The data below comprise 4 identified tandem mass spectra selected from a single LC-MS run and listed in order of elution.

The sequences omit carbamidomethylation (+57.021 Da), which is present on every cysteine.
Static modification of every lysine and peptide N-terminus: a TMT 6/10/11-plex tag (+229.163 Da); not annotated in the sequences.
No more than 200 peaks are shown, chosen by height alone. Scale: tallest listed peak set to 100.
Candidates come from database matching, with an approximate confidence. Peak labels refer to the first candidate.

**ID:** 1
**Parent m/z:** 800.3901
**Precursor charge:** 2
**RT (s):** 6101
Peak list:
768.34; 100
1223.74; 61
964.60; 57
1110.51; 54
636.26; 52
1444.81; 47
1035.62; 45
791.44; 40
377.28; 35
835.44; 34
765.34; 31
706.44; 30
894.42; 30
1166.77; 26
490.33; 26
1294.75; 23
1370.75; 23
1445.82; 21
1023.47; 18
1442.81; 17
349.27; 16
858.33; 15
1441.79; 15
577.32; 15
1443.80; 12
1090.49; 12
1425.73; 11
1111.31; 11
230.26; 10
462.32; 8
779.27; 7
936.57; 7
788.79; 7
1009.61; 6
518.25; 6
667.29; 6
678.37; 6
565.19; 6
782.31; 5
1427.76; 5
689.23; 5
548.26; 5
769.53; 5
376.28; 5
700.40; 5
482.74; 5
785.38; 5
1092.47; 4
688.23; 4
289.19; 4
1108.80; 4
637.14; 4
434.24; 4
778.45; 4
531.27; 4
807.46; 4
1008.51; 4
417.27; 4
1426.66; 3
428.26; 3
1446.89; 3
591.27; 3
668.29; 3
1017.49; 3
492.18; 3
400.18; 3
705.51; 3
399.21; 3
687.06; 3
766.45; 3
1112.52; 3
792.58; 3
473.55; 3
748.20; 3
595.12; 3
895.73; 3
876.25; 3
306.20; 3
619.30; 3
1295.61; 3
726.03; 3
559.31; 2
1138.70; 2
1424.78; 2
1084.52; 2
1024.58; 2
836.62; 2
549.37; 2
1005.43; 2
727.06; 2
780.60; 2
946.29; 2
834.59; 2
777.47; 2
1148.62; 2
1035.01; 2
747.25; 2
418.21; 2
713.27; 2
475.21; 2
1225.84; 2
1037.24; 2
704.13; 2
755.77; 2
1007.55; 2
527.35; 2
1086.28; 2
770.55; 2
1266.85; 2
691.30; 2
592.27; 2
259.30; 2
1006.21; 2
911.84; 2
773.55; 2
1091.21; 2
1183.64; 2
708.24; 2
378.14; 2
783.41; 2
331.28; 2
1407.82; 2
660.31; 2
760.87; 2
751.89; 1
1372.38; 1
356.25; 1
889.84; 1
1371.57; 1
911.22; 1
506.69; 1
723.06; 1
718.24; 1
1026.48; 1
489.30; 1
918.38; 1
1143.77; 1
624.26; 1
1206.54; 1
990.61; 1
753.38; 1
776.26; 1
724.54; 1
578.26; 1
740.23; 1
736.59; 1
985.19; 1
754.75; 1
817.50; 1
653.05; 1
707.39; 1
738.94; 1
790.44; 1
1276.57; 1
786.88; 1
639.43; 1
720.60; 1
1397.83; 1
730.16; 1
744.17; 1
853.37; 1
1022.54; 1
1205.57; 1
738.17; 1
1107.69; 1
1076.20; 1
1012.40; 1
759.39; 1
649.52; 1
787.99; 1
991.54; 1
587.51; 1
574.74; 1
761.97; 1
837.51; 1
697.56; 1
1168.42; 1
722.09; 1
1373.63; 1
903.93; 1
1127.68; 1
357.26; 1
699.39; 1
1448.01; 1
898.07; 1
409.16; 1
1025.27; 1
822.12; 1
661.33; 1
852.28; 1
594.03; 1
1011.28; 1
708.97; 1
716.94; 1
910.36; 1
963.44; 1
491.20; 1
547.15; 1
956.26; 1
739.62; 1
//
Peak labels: y2-NH3 289.19; y2 306.20; a1 349.27; b1 377.28; b1 M+1 378.14; y3-NH3 417.27; y3 434.24; a2 462.32; b2 490.33; b2 M+1 491.20; y4-NH3 548.26; b3-H2O 559.31; b3 577.32; b3 M+1 578.26; y5-NH3 619.30; y5 636.26; y5 M+1 637.14; a4 678.37; b4 706.44; b4 M+1 707.39; y6 765.34; y6 M+1 766.45; precursor-H2O^2+ 791.44; a5 807.46; b5 835.44; b5 M+1 836.62; y7 894.42; a6 936.57; b6 964.60; y8-H2O 1005.43; b7-H2O 1017.49; y8 1023.47; y8 M+1 1024.58; b7 1035.62; y9-H2O 1092.47; y9 1110.51; b8-H2O 1148.62; b8 1166.77; y10 1223.74; b9 1294.75; b9 M+1 1295.61; b10 1425.73; b10 M+1 1426.66
Peptide candidates:
  FLSEEEAMQMR [0.99]
Modifications: only the fixed ones

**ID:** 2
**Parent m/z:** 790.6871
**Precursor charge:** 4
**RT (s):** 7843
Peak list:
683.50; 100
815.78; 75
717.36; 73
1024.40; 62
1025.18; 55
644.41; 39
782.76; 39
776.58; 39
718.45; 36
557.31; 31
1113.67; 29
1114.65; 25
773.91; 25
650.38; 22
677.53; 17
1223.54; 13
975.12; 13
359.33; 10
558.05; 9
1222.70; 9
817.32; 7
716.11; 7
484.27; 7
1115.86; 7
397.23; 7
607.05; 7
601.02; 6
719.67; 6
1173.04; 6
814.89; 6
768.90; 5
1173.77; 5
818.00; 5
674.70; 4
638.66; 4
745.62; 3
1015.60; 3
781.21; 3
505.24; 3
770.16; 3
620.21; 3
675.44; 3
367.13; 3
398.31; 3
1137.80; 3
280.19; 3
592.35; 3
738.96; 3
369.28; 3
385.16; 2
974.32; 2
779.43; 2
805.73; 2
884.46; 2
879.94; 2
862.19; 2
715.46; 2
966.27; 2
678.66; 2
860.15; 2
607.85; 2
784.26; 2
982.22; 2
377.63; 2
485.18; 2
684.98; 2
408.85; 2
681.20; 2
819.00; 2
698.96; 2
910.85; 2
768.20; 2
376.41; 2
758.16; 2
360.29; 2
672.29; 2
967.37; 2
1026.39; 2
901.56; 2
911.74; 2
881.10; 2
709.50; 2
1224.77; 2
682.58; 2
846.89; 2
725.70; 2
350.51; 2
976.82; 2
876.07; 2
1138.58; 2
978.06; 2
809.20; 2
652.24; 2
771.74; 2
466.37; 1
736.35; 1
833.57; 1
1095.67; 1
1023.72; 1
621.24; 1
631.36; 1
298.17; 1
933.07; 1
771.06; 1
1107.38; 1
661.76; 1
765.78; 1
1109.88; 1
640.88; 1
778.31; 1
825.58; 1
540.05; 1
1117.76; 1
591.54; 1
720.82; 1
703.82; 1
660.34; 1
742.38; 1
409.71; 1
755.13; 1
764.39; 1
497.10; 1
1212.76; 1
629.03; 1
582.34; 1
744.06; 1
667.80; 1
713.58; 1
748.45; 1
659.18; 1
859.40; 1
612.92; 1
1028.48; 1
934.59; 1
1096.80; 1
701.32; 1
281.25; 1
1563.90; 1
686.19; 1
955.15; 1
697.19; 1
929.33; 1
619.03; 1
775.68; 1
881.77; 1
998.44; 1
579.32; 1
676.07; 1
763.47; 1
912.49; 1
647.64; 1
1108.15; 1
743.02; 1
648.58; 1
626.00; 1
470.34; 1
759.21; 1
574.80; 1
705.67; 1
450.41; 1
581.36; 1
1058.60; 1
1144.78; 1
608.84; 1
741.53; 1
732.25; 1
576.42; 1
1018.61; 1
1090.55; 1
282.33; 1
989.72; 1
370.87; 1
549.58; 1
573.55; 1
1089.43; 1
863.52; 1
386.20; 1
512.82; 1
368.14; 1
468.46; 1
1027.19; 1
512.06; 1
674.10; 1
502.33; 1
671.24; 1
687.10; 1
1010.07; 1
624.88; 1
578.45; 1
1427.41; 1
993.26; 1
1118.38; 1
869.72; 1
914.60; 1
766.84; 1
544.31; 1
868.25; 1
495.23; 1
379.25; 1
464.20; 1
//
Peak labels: y4^2+ or y1-NH3 359.33; y2 505.24; y8^2+ 557.31; y9^2+ 607.05; y3 620.21; y3 M+1 621.24; y4 717.36; b10^2+ 782.76; b15^2+ 1024.40; y8 1113.67; y8 M+1 1114.65
Peptide candidates:
  KMPDFSALSQPGTEVPSLVPDEK [0.99]
Modifications: only the fixed ones

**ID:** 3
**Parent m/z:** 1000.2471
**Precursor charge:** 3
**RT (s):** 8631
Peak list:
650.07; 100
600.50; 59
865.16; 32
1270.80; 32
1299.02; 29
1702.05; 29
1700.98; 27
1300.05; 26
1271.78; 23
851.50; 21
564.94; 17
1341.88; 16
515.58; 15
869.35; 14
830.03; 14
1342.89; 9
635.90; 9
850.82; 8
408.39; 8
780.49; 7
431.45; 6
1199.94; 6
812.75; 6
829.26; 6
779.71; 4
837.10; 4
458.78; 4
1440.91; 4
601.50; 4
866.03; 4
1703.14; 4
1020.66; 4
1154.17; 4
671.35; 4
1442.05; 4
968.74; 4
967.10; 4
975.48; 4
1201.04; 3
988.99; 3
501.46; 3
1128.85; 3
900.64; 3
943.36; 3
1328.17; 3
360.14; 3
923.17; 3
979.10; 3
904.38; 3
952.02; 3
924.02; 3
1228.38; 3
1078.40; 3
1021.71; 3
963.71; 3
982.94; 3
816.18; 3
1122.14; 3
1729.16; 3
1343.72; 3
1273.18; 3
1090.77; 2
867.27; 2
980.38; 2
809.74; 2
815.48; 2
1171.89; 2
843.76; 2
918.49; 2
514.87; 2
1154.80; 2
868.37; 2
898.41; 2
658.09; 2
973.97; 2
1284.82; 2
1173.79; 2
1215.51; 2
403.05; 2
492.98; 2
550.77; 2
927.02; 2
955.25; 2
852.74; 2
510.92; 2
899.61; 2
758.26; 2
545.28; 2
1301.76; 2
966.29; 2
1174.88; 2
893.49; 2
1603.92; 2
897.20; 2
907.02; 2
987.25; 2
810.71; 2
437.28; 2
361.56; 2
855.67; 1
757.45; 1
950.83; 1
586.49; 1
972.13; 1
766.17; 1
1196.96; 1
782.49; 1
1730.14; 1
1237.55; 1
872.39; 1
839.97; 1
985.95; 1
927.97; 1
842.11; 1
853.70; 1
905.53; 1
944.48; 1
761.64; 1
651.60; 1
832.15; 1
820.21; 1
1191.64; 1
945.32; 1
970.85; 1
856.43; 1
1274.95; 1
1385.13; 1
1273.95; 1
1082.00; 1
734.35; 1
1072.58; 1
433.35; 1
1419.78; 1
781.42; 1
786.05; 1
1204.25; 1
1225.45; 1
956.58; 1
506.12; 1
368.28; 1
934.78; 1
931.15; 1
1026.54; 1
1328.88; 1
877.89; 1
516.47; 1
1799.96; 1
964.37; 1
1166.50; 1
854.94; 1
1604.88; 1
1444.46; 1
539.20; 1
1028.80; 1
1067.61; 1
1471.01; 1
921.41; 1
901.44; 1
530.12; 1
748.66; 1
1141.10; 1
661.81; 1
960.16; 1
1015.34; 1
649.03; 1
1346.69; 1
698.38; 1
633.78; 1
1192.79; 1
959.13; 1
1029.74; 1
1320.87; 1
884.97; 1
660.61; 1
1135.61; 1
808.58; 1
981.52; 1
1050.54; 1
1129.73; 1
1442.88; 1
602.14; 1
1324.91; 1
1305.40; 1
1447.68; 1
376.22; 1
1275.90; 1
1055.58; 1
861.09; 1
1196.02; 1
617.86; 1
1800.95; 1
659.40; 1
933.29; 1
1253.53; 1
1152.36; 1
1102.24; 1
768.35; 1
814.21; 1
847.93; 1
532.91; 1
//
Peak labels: b3^2+ 408.39; b5^2+ 515.58; b6^2+ 564.94; b7^2+ 600.50; y12^2+ 635.90; b8^2+ 650.07; y16^2+ 850.82; b12^2+ 865.16; y17^2+ 900.64; b6 1128.85; b6 M+1 1129.73; b7 1199.94; b7 M+1 1201.04; y12 1270.80; y12 M+1 1271.78; b8 1299.02; b8 M+1 1300.05; y13 1341.88; y13 M+1 1342.89; y14 1440.91; y14 M+1 1442.05; y16 1700.98; y16 M+1 1702.05; b12 1729.16; b12 M+1 1730.14
Peptide candidates:
  IKDTLVAVPYVAPTEADVLLAEGR [0.99]
Modifications: only the fixed ones

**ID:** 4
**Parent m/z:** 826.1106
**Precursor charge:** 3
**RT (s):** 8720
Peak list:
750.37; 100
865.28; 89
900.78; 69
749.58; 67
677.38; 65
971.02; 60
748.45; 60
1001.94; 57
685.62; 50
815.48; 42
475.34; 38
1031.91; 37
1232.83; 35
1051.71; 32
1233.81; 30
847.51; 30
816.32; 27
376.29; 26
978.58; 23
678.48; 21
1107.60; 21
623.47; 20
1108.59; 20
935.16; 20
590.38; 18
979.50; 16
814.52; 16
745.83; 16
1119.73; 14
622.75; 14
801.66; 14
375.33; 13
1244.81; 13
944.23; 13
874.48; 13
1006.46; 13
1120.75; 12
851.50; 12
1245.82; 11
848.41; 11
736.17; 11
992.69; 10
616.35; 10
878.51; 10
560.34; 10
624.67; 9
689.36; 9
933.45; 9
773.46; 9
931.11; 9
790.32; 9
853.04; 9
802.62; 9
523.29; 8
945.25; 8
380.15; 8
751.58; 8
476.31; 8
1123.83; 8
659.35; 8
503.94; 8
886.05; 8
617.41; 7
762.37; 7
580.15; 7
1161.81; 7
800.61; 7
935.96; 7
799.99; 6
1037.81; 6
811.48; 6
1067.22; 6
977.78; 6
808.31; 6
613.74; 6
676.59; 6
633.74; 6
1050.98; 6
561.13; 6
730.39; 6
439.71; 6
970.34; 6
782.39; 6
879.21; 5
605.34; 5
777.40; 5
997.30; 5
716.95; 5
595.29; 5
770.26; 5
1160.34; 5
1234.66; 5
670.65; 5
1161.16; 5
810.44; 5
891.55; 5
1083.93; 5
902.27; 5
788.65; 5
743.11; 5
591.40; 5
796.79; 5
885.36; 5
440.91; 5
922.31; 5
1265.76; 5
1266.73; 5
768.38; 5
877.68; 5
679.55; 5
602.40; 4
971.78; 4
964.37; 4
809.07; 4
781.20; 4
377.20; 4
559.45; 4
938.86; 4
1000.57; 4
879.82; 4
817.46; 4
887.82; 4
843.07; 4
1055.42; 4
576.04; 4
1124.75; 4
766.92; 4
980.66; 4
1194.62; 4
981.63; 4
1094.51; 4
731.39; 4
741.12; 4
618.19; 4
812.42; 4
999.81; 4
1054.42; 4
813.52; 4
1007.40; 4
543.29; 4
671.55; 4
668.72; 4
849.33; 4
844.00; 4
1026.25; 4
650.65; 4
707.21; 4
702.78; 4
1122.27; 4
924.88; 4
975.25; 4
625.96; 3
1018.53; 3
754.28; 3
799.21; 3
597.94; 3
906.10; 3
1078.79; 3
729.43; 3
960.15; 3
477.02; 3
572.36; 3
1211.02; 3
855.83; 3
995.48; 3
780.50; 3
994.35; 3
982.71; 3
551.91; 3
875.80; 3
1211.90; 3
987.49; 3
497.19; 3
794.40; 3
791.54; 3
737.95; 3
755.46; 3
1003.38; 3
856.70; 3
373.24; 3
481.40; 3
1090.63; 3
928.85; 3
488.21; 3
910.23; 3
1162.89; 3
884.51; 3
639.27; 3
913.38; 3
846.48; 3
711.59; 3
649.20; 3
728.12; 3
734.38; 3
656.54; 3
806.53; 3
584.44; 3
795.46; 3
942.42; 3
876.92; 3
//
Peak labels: y1 376.29; y1 M+1 377.20; y2 475.34; y2 M+1 476.31; y3 590.38; y3 M+1 591.40; b4 602.40; y9^2+ 622.75; y4 677.38; y4 M+1 678.48; b10^2+ 685.62; y11^2+ 736.17; y5 748.45; b11^2+ 750.37; b12^2+ 815.48; y6 847.51; y6 M+1 848.41; b13^2+ 865.28; b6 878.51; b14^2+ 900.78; b15-H2O^2+ 935.16; b15^2+ 944.23; y7 978.58; y7 M+1 979.50; b16-H2O^2+ 992.69; b16^2+ 1001.94; b7 1006.46; b7 M+1 1007.40; y16^2+ 1031.91; y8 1107.60; b8 1119.73; b8 M+1 1120.75; b9 1232.83; b9 M+1 1233.81
Peptide candidates:
  PSTSFEQLIHEMVASDVK [0.99]
Modifications: only the fixed ones

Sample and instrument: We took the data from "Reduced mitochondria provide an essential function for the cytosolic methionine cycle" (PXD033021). The sample material stems from Paratrimastix pyriformis. The study maps the subcellular proteome of the free-living anaerobic flagellate Paratrimastix pyriformis, which has reduced mitochondria, using LOPIT. Differential centrifugation fractions were TMT-labelled, pooled into one multiplex and split into high-pH reversed-phase fractions, to assign proteins to organelles including those of one-carbon folate metabolism. Digest: trypsin. These are CID spectra acquired on Orbitrap Fusion. MS2 resolution: low (0.5 m/z tolerance).